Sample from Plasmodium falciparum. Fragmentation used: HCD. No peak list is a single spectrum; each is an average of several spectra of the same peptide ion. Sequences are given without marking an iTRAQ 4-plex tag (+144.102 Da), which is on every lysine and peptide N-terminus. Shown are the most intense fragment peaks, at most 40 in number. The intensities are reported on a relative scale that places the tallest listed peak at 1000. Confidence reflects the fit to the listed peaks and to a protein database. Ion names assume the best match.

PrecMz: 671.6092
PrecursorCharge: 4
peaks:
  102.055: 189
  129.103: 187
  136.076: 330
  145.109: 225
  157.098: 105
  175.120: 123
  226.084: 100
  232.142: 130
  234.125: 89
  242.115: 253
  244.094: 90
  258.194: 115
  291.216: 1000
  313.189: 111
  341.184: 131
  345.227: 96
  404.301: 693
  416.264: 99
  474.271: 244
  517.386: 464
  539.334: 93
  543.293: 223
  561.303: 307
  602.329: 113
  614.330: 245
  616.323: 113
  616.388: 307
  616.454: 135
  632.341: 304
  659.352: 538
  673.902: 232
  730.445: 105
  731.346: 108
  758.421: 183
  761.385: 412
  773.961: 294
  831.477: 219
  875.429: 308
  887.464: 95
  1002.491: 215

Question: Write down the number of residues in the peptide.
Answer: 20 amino acid residues.

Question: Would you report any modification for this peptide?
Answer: The answer is no.

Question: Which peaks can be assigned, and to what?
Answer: immonium E (102.055), tag ion (145.109), internal EN-H2O (226.084), internal EN (244.094), b1 (258.194), y1 (291.216), b2 (345.227), y2 (404.301), b3 (474.271), y3 (517.386), b4-H2O (543.293), b4 (561.303), b5-H2O (614.330), internal DNKN (616.323), y8++ (616.388), y4 (616.454), b5 (632.341), y9++ (673.902), y10++ (730.445), b6 (761.385), y11++ (773.961), y12++ (831.477), b7 (875.429)

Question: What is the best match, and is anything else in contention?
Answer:
1. LSESAENFDSLDNKNDVLLK, probability 99%

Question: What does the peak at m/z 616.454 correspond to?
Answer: m/z 616.454 is labelled y4, which refers to the last 4 residues (VLLK), charge 1+.

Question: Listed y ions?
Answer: y1, y2, y3, y4, y8, y9, y10, y11 and y12.

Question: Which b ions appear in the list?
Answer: b1, b2, b3, b4, b5, b6 and b7.